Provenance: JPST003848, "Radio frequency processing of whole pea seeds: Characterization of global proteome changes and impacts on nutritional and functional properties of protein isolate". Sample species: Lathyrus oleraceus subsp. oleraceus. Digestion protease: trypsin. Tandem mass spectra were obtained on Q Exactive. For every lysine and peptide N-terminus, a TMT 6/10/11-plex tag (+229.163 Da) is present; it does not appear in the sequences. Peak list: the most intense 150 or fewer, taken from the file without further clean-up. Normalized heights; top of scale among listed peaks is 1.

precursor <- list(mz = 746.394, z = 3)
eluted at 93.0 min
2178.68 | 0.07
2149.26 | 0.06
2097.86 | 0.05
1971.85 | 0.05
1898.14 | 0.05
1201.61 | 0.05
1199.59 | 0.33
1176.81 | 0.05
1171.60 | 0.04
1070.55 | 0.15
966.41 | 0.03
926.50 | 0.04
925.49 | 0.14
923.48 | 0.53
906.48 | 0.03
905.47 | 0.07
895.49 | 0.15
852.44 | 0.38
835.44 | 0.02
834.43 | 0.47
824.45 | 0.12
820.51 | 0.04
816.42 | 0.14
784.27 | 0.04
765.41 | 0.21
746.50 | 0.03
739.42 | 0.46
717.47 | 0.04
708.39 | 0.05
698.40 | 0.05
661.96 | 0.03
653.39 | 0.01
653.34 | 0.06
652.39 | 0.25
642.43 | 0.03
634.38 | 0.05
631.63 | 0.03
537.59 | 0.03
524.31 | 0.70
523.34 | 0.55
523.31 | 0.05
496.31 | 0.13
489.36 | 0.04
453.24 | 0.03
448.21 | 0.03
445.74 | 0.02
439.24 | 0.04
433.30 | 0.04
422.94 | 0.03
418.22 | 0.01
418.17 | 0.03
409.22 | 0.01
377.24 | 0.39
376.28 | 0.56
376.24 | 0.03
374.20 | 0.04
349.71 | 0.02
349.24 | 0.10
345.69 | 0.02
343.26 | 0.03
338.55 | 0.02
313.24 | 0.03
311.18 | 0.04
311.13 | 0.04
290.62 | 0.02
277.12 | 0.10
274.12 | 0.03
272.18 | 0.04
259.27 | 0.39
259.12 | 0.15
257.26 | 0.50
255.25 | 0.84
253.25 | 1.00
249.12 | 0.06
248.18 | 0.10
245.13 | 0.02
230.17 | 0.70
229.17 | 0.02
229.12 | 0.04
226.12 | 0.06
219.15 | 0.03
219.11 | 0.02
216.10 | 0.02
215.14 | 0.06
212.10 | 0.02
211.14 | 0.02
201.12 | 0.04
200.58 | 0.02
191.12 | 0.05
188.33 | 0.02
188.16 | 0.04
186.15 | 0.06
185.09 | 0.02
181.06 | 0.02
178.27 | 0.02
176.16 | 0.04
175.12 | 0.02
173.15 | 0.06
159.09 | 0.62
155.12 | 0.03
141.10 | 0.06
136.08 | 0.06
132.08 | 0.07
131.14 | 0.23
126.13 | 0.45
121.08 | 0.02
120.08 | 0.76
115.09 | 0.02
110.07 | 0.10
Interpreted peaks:
mz,ion
376.28,y1 +K
523.34,y2 +F
652.39,y3 +E
739.42,y4 +S
925.49,y5 +W
377.24,b1 +F
524.31,b2 +F
708.39,b4 +PS
765.41,b5 +G
852.44,b6 +S
923.48,b7 +A
1070.55,b8 +F
1199.59,b9 +E
634.38,y3-H2O
834.43,b6-H2O
905.47,b7-H2O
349.24,a1
496.31,a2
824.45,a6
895.49,a7
1171.60,a9
185.09,internal PS
191.12,internal AF-CO
216.10,internal GSA
219.11,internal AF
245.13,internal FP
249.12,internal FE-CO
274.12,internal WS
277.12,internal FE
120.08,imm(F)
159.09,imm(W)
230.17,tag ion
126.13,reporter
131.14,reporter
121.08,imm(F) iso1
653.39,y3 iso1
835.44,b6-H2O iso1
906.48,b7-H2O iso1
926.50,y5 iso1
Peptide matches: {"FFPSGSAFEIWSEFK": "near certain, 99%"}
Modifications: only the fixed ones
Chemical formula: C104[13C]8H155N19[15N]2O27
Matched intensity: 62%
Source protein: Proteasome activator subunit 4 (KIW84_054632, A0A9D4WVV0)
Residues: 153-167
Organism: Pisum sativum
Observed mass: 2236.160 Da
Residues whose order the peaks leave open: P3-S4